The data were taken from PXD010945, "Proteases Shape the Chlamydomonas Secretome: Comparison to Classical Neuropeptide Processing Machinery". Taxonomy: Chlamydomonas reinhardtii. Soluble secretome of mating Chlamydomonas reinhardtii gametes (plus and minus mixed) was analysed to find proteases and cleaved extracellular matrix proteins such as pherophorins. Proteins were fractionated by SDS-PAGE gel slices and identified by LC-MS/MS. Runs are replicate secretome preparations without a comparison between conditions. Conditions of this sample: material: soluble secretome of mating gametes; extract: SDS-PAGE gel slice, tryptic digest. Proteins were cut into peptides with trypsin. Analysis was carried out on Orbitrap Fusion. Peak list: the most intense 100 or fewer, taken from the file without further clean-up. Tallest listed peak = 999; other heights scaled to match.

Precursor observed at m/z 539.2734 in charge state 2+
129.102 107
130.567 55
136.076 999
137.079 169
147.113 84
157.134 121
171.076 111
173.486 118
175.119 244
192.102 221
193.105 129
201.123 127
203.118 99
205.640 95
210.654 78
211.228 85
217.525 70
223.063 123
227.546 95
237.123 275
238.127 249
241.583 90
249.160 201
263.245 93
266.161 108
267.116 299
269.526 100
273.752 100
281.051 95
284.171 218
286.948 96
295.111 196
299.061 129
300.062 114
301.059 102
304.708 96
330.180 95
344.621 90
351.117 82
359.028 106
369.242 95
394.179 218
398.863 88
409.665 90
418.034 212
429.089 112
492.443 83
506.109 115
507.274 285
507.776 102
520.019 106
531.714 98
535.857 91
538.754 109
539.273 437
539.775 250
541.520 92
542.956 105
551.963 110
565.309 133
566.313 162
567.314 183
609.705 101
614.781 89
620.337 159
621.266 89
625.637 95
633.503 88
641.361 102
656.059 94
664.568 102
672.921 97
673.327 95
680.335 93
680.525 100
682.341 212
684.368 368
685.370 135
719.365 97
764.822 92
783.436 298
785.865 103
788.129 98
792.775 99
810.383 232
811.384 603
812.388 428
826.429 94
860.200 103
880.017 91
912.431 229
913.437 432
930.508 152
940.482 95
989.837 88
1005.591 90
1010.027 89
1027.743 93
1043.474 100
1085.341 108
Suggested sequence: M(ox)FVSDVVHK, probability 0.99
PTMs: oxidation on M1 | Chemical formula: C48H76N12O14S | Monoisotopic mass: 1076.5325 Da | Mass error: -0.2 ppm | Matched intensity: 22% | Backbone bonds with an ion: 5 of 8 | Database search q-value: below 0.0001 | Protein: Serpin domain-containing protein (CHLRE_16g679550v5, A0A2K3CV60) | Species: Chlamydomonas reinhardtii | Observed mass: 1076.532 Da | Residues whose order the peaks leave open: S4-V7
Assigned peaks: 147.113: y1, 284.171: y2, 684.368: y6, 783.436: y7, 930.508: y8, 295.111: b2, 394.179: b3, 129.102: y1-18, 266.161: y2-18, 330.180: b3-64, 267.116: a2, 507.274: parent-64^2, 539.273: parent^2, 507.776: parent-64^2+i, 539.775: parent^2+i, 685.370: y6+i